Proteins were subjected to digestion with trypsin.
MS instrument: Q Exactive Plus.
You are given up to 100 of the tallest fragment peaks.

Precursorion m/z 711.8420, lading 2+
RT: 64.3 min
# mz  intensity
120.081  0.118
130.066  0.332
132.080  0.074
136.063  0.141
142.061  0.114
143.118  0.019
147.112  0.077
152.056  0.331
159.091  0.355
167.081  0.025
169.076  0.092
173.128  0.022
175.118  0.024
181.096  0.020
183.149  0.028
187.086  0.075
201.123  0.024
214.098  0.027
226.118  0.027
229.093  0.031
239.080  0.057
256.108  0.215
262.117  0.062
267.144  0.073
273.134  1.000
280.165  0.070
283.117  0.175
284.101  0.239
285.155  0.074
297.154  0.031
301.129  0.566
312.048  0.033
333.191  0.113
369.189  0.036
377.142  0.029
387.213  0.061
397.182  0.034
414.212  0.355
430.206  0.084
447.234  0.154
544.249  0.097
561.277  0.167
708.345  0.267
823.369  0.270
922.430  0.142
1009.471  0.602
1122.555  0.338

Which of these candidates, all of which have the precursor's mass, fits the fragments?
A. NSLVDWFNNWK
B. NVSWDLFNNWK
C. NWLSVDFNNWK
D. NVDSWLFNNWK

Final answer: C, NWLSVDFNNWK.

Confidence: confident, 99%
Ion assignments: 120.081 = F immonium | 147.112 = y1 | 159.091 = W immonium | 173.128 = internal-LS-CO | 201.123 = internal-LS | 229.093 = internal-NN | 262.117 = internal-FN | 273.134 = a2 | 283.117 = b2-H2O | 284.101 = b2-NH3 | 301.129 = b2 | 333.191 = y2 | 377.142 = internal-DFN | 397.182 = b3-NH3 | 414.212 = b3 | 430.206 = y3-NH3 | 447.234 = y3 | 544.249 = y4-NH3 | 561.277 = y4 | 708.345 = y5 | 823.369 = y6 | 922.430 = y7 | 1009.471 = y8 | 1122.555 = y9